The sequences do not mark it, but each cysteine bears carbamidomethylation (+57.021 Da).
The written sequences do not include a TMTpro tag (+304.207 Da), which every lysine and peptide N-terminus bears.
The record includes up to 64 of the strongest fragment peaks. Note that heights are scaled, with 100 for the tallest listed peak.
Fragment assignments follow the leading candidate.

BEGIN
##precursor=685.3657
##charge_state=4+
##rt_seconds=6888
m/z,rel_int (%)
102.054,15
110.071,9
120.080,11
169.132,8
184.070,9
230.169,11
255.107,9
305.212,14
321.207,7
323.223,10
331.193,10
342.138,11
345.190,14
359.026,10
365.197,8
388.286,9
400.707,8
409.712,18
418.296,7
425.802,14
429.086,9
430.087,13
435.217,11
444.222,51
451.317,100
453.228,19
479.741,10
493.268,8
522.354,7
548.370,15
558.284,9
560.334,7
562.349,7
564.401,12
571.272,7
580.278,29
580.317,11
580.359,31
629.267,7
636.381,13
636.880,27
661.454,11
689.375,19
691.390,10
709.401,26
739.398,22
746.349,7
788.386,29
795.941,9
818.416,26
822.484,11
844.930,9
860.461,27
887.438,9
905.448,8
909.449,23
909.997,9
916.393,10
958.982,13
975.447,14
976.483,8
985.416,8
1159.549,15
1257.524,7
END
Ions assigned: 451.317 = y1 +K, 580.359 = y2 +E, 709.401 = y3 +E, 822.484 = y4 +I, 425.802 = b2(2+) +KL, 788.386 = b8(2+), 844.930 = b9(2+) +L, 909.449 = b10(2+) +E, 958.982 = b11(2+) +V, 562.349 = y2-H2O, 691.390 = y3-H2O, 739.398 = b8-H3PO4(2+), 795.941 = b9-H3PO4(2+), 860.461 = b10-H3PO4(2+), 909.997 = b11-H3PO4(2+), 102.054 = imm(E), 305.212 = intact tag
Peptide candidates:
- KLPCES[Phospho]GDLEVIEEK [0.95]
Intensity explained: 39% | Bond coverage: 8 of 14

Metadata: Experimental condition: fraction: 6. Protein digestion was performed with trypsin. The data were collected using HCD fragmentation.